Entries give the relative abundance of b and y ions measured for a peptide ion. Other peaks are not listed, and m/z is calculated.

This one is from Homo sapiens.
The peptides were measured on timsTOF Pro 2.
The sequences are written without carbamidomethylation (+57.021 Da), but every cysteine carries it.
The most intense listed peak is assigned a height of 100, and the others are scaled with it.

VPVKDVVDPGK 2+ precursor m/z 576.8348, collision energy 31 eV
- pic 197.128 / 45 (b2)
- pic 296.197 / 14 (b3)
- pic 301.187 / 64 (y3)
- pic 416.214 / 28 (y4)
- pic 424.292 / 9 (b4)
- pic 515.282 / 23 (y5)
- pic 539.319 / 54 (b5)
- pic 614.351 / 22 (y6)
- pic 638.387 / 30 (b6)
- pic 729.378 / 43 (y7)
- pic 737.456 / 45 (b7)
- pic 852.483 / 100 (b8)
- pic 857.473 / 31 (y8)
- pic 956.541 / 56 (y9)
- pic 1006.557 / 11 (b10)
- pic 1053.594 / 11 (y10)

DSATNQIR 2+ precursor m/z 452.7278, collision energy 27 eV
- pic 274.103 / 22 (b3)
- pic 288.203 / 11 (y2)
- pic 416.262 / 30 (y3)
- pic 489.194 / 16 (b5)
- pic 530.305 / 45 (y4)
- pic 617.253 / 19 (b6)
- pic 631.352 / 76 (y5)
- pic 702.389 / 100 (y6)
- pic 730.337 / 14 (b7)
- pic 789.421 / 28 (y7)

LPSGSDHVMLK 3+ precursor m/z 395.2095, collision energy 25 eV
- pic 260.197 / 27 (y2)
- pic 391.237 / 23 (y3)
- pic 415.215 / 29 (y7++)
- pic 443.726 / 30 (y8++)
- pic 462.716 / 36 (b9++)
- pic 487.242 / 42 (y9++)
- pic 490.306 / 14 (y4)
- pic 535.769 / 100 (y10++)
- pic 557.257 / 39 (b6)
- pic 627.365 / 34 (y5)
- pic 694.315 / 22 (b7)
- pic 742.392 / 41 (y6)
- pic 793.384 / 19 (b8)
- pic 829.424 / 13 (y7)
- pic 886.445 / 43 (y8)
- pic 924.424 / 18 (b9)
- pic 973.477 / 59 (y9)

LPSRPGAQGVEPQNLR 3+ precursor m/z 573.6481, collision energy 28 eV
- pic 288.203 / 15 (y2)
- pic 314.182 / 33 (y5++)
- pic 378.704 / 38 (y6++)
- pic 402.246 / 4 (y3)
- pic 404.227 / 24 (b8++)
- pic 432.738 / 17 (b9++)
- pic 454.277 / 20 (b4)
- pic 456.749 / 34 (y8++)
- pic 482.272 / 26 (b10++)
- pic 530.305 / 23 (y4)
- pic 546.793 / 24 (b11++)
- pic 551.330 / 15 (b5)
- pic 608.352 / 14 (b6)
- pic 627.357 / 100 (y5)
- pic 633.333 / 19 (y12++)
- pic 659.349 / 26 (b13++)
- pic 679.389 / 22 (b7)
- pic 711.384 / 22 (y13++)
- pic 754.900 / 33 (y14++)
- pic 756.400 / 67 (y6)
- pic 772.913 / 22 (b15++)
- pic 803.426 / 56 (y15++)
- pic 807.447 / 20 (b8)
- pic 855.468 / 8 (y7)
- pic 864.469 / 28 (b9)
- pic 912.490 / 27 (y8)
- pic 963.537 / 10 (b10)
- pic 1040.548 / 20 (y9)
- pic 1092.580 / 20 (b11)

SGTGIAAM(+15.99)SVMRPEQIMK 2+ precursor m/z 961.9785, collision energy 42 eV
- pic 391.237 / 65 (y3)
- pic 416.214 / 53 (b5)
- pic 487.251 / 51 (b6)
- pic 519.296 / 41 (y4)
- pic 705.324 / 100 (b8)
- pic 901.492 / 40 (y7)
- pic 1032.533 / 72 (y8)
- pic 1404.661 / 10 (b14)
- pic 1436.706 / 27 (y12)
- pic 1507.743 / 20 (y13)

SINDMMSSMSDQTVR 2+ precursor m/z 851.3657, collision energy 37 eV
- pic 274.187 / 26 (y2)
- pic 315.166 / 76 (b3)
- pic 375.235 / 41 (y3)
- pic 430.193 / 39 (b4)
- pic 503.294 / 54 (y4)
- pic 561.234 / 99 (b5)
- pic 618.321 / 43 (y5)
- pic 692.274 / 43 (b6)
- pic 705.353 / 25 (y6)
- pic 779.306 / 42 (b7)
- pic 836.393 / 48 (y7)
- pic 866.338 / 7 (b8)
- pic 923.425 / 73 (y8)
- pic 997.379 / 29 (b9)
- pic 1010.457 / 100 (y9)
- pic 1084.411 / 14 (b10)
- pic 1141.498 / 52 (y10)
- pic 1199.438 / 16 (b11)
- pic 1272.538 / 29 (y11)
- pic 1327.496 / 17 (b12)
- pic 1387.565 / 31 (y12)
- pic 1428.544 / 7 (b13)